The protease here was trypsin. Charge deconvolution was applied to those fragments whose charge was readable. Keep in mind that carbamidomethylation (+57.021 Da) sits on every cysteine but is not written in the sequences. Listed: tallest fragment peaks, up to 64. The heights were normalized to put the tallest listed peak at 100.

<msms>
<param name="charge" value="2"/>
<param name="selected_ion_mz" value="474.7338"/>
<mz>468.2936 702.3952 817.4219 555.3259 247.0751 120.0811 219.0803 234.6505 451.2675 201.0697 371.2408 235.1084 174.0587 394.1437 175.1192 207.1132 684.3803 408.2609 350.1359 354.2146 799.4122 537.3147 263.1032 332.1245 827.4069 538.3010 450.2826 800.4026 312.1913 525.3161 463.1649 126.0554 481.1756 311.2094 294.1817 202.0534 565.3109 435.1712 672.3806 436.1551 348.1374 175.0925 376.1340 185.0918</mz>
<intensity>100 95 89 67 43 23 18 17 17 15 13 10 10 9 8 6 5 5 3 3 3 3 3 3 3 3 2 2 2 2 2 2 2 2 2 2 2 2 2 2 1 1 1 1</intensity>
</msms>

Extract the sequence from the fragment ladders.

The neutral mass is 947.453 Da for the 2+ precursor at m/z 474.7338.

y series, read from the C-terminus, beginning at water plus a proton (19.018):
y1 175.1192: +156.1014 = R
y3 371.2408: +196.1216 = tentatively P + V, order unknown
y4 468.2936: +97.0528 = P
y5 555.3259: +87.0323 = S
y6 702.3952: +147.0693 = F
y7 817.4219: +115.0267 = D
Last y -> MH+ (whole peptide): 131.04 = M

b ladder (N-terminus first), start = proton (1.007):
b2 247.0751: +246.0678 = tentatively D + M, order unknown
b3 394.1437: +147.0686 = F
b4 481.1756: +87.0319 = S

Reading, N- to C-terminus: MDFSP<gap 196.1216>R (unresolved stretches are given as masses).

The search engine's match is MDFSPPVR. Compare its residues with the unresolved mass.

196.1216 Da is PV, whose residues add up to 196.121.
Total: 947.453 Da calculated, 947.453 Da from the precursor.

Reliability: 99%
What each peak is: 175.1192: y1 | 371.2408: y3 | 468.2936: y4 | 234.6505: y4^2 | 555.3259: y5 | 702.3952: y6 | 817.4219: y7 | 247.0751: b2 | 394.1437: b3 | 481.1756: b4 | 354.2146: y3-NH3 | 450.2826: y4-H2O | 451.2675: y4-NH3 | 537.3147: y5-H2O | 538.3010: y5-NH3 | 684.3803: y6-H2O | 799.4122: y7-H2O | 800.4026: y7-NH3 | 376.1340: b3-H2O | 463.1649: b4-H2O | 219.0803: a2 | 185.0918: internal SP | 207.1132: internal FS-CO | 235.1084: internal FS | 263.1032: internal DF | 294.1817: internal PPV | 332.1245: internal DFS-H2O | 350.1359: internal DFS | 120.0811: immonium F